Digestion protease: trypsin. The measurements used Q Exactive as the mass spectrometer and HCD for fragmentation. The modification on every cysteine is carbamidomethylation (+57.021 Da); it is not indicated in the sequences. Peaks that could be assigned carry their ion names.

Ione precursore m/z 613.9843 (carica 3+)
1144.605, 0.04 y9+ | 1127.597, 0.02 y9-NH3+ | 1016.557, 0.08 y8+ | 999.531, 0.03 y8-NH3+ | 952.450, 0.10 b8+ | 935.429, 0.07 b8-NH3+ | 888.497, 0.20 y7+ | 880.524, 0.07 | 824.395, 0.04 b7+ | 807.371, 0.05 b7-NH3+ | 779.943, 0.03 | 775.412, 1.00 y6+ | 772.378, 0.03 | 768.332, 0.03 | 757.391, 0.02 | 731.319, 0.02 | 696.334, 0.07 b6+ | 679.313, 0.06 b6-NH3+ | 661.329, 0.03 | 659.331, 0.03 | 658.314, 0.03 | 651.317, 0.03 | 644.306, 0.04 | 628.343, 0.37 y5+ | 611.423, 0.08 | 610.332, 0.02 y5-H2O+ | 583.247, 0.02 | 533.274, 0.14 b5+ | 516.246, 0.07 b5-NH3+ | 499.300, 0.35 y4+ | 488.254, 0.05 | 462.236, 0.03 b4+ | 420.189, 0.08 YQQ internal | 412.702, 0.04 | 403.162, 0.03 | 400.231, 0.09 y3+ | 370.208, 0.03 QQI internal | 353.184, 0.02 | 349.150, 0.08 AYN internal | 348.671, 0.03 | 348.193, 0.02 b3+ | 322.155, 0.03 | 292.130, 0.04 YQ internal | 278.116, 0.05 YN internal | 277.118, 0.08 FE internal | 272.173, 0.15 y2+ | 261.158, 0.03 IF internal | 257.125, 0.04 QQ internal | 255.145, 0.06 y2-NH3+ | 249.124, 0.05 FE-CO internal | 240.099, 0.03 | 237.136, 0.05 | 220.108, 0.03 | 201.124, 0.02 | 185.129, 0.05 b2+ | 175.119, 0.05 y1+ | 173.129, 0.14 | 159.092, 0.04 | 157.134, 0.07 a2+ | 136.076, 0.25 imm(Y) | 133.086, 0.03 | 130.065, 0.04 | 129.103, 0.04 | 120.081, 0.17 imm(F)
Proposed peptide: LAYNAYQQIFEVQPR
ID confidence: almost certain, 99%
Other contenders: none in contention
Elemental formula: C85H126N22O24 | Calculated monoisotopic mass: 1838.9315 Da | Precursor mass error: -0.3 ppm | Matched intensity: 79% | Bonds covered: 13 of 14 | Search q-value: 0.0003 | Stretches of unproven order: L1-A2